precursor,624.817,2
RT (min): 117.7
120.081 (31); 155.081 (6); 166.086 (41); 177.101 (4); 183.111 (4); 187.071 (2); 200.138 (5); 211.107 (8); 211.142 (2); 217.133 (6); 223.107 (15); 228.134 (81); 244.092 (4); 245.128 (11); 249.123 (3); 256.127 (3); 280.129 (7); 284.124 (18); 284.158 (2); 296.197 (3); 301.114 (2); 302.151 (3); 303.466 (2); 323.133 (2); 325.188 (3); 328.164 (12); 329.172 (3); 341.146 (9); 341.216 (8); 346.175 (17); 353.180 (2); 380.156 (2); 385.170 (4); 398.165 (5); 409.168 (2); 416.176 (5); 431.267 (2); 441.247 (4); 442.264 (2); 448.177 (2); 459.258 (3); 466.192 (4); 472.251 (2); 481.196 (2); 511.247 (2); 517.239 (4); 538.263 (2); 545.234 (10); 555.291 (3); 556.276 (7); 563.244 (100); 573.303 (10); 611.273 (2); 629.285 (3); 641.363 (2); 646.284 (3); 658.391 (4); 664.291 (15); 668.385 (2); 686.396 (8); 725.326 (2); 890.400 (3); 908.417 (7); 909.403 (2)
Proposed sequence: LNIPFTPGEGGF (prob. 99%)
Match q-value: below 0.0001 | Order not fixed by the main ion series: L1-N2, P4-F5
Fragment annotation:
120.081 → Imm-F
155.081 → internal-PG
166.086 → y1
187.071 → internal-GE
200.138 → a2
211.107 → b2-NH3
211.142 → internal-IP
217.133 → internal-PF-CO
223.107 → y2
228.134 → b2
244.092 → internal-GEG
245.128 → internal-PF
249.123 → internal-FT
256.127 → internal-TPG
280.129 → y3
284.124 → internal-PGE
301.114 → internal-GEGG
325.188 → internal-NIP
328.164 → internal-PFT-H2O
341.146 → internal-PGEG
341.216 → b3
346.175 → internal-PFT
385.170 → internal-TPGE
398.165 → internal-PGEGG
409.168 → y4
448.177 → y5-H2O
459.258 → internal-IPFT
466.192 → y5
472.251 → internal-NIPF
545.234 → y6-H2O
563.244 → y6
646.284 → y7-H2O
664.291 → y7
890.400 → y9-H2O
908.417 → y9

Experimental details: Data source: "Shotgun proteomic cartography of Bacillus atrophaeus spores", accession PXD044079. Source organism: Bacillus atrophaeus ATCC 9372. Conditions of this sample: strain: ATCC 9372; material: spores; extract: SDS-PAGE single band, trypsin digest. Proteolysis: trypsin. Data acquired on Q Exactive HF.